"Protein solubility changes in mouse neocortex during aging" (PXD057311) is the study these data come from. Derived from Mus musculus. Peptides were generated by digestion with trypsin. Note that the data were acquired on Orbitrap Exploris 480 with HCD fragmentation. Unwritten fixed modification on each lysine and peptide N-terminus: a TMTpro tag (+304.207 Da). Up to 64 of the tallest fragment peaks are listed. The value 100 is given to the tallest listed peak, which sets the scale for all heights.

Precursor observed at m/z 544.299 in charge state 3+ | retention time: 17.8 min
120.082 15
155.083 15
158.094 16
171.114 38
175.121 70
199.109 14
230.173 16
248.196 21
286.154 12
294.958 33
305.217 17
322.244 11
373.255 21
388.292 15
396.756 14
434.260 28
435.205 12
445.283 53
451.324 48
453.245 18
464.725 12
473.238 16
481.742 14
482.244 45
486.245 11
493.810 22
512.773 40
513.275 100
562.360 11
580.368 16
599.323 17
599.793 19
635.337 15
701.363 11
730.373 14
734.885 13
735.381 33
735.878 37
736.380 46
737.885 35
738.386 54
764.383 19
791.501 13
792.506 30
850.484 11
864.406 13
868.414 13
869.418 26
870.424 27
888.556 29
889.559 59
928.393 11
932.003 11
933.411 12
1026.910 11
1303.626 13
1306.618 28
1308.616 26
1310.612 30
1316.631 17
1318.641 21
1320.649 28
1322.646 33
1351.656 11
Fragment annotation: y1 +K (451.324); y2 +E (580.368); y7^2 (599.323); b1 +E (434.260); b3 +NS (635.337); b4 +E (764.383); y2-18 (562.360); y4-17 (850.484); tag ion (305.217)
Putative peptide: ENSEMREK
Certainty: 0.90
Molecular formula: C55[13C]14H117N15[15N]4O23S | Monoisotopic mass: 1629.8642 Da | Share of listed intensity explained: 12% | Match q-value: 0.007 | Species: Mus musculus | Neutral mass: 1629.875 Da | Order not fixed by the main ion series: N2-S3, M5-R6